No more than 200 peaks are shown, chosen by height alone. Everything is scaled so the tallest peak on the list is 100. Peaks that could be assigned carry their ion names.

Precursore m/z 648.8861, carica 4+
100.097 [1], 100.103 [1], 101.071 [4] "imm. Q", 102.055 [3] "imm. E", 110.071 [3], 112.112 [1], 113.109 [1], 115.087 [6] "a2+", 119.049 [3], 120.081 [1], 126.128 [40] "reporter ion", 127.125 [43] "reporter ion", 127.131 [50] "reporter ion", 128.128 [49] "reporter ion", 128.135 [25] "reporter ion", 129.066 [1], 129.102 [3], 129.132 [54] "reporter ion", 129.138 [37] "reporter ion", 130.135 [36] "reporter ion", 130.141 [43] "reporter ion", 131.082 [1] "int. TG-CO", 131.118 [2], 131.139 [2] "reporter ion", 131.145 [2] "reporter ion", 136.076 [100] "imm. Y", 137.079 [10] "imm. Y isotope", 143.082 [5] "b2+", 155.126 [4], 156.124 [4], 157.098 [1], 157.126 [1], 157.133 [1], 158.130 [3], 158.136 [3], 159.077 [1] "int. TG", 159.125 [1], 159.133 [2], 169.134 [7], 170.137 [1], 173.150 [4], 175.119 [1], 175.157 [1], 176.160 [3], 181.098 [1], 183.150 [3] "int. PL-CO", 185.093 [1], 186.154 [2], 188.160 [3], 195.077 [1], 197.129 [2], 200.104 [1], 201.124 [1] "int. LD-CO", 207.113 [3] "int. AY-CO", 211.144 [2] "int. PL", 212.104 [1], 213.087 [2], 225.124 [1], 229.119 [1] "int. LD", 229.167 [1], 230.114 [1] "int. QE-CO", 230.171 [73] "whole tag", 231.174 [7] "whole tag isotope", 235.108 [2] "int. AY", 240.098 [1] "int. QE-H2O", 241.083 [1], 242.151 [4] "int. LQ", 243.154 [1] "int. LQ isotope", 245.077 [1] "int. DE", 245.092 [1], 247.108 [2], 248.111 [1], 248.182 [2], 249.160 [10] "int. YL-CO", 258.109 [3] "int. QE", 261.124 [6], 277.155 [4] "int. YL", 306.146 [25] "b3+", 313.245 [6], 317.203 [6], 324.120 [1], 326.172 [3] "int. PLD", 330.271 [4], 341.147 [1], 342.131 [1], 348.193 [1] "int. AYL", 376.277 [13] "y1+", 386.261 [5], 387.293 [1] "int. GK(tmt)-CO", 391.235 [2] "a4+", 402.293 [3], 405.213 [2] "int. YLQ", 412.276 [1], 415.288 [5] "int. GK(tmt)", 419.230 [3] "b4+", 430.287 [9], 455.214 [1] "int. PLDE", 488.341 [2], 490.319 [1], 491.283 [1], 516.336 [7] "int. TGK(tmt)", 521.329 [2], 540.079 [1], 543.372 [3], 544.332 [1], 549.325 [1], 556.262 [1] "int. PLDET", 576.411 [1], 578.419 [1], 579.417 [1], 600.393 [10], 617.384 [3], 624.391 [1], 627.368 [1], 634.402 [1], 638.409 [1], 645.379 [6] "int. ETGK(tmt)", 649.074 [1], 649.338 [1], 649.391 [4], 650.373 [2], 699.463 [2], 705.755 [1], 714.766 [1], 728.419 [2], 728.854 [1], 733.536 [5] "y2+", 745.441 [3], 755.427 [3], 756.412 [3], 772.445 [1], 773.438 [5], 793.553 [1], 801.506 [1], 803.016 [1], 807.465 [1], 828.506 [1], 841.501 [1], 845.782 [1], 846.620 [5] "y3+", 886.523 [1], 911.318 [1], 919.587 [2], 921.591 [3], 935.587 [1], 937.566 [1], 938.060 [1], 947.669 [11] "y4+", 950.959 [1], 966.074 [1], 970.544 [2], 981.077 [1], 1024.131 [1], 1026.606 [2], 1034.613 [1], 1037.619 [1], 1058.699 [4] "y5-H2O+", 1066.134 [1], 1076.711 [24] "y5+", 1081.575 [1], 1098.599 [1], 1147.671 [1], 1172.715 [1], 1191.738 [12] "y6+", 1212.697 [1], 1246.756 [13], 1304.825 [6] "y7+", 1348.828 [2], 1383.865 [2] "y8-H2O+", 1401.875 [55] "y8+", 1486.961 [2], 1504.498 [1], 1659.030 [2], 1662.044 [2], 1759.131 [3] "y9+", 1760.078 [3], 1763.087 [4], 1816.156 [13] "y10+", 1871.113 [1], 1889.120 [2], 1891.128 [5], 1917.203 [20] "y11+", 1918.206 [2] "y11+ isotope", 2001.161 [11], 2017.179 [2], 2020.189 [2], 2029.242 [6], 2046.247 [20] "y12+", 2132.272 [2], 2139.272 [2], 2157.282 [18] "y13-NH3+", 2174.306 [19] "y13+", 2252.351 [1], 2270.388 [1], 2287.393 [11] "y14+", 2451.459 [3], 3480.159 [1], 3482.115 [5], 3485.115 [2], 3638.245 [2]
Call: AAYLQETGK(tmt)PLDETLK(tmt)K(tmt) - very high
Modified residues: a TMT 6/10/11-plex tag on K9, a TMT 6/10/11-plex tag on K16 and a TMT 6/10/11-plex tag on K17 | Monoisotopic mass: 2591.5143 Da | Error: +0.4 ppm | Cleavages seen: 15 of 16 | Precursor neutral mass: 2591.515 Da | Order taken from the database: none

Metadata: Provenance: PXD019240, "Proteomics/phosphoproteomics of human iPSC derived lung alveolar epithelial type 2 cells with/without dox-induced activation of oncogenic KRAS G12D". The sample is from Homo sapiens. Digestion of the proteins employed trypsin. The experiment used Q Exactive HF-X as its mass spectrometer. Fragment m/z values are singly charged equivalents where a charge could be assigned, and as recorded otherwise.